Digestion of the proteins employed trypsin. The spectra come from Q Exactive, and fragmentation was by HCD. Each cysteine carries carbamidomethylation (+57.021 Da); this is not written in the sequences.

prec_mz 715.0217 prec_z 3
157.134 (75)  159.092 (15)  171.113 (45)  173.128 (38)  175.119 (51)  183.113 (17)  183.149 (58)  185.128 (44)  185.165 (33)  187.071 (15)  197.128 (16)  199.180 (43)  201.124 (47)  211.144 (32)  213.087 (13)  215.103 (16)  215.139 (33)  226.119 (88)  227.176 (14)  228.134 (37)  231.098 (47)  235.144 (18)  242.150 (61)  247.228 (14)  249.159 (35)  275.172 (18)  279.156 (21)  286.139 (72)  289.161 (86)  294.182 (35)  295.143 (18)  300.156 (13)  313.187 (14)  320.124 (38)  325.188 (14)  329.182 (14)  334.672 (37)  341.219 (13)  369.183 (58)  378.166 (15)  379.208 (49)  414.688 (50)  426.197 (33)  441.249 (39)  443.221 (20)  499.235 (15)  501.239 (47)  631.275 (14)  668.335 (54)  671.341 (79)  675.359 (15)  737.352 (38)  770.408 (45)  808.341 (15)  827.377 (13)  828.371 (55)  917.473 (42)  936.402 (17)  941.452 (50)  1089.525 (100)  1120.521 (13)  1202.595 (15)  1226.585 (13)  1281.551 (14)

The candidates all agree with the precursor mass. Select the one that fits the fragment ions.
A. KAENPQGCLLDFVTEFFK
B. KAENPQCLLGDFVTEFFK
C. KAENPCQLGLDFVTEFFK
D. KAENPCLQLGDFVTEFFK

B, peptide KAENPQCLLGDFVTEFFK. Matches (b and y ions) = 10 for A, 14 for B, 12 for C and 11 for D.

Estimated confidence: almost certain, 99%
Ions assigned: 183.113 b2-NH3+; 286.139 int(LGD); 294.182 y2+; 320.124 int(GDF); 329.182 b3+; 334.672 b6++; 378.166 int(TEF); 414.688 b7++; 426.197 b4-NH3+; 441.249 y3+; 443.221 b4+; 499.235 int(PQCL); 668.335 b6+; 671.341 y5+; 770.408 y6+; 828.371 b7+; 917.473 y7+; 941.452 b8+; 1089.525 y9+; 1226.585 b11+